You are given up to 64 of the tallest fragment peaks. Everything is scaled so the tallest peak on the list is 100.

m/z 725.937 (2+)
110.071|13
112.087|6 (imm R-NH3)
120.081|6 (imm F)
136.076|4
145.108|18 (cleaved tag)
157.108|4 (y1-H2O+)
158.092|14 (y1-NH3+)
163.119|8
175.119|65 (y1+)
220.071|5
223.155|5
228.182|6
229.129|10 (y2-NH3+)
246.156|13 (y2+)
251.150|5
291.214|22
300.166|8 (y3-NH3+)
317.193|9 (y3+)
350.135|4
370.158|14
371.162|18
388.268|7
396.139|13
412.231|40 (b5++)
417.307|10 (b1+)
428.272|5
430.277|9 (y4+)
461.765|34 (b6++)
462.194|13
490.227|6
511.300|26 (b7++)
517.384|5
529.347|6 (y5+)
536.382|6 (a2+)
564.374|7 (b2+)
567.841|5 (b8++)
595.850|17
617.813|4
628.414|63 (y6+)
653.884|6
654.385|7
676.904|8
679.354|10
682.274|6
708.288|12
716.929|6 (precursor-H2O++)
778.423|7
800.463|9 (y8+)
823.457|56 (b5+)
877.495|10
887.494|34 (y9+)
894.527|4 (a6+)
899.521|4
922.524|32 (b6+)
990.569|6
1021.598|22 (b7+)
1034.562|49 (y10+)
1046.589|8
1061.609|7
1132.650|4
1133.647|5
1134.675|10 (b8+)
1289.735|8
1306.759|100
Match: (itraq4)-K(itraq4)FSGDVVLAAR
Reliability: almost certain
Chemical formula: C60[13C]6H111N17[15N]2O17
Theoretical neutral mass: 1449.8547 Da
Bonds covered: 9 of 10
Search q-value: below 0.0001
Source protein: Carbonyl reductase [NADPH] 1 (Cbr1, P48758)
Species: Mus musculus
Neutral mass: 1449.859 Da
Residues the ladder does not order: G4-D5

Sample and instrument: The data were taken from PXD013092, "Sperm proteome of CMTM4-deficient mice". The origin of the sample is Mus musculus. The proteins underwent trypsin digestion. The instrument was Q Exactive.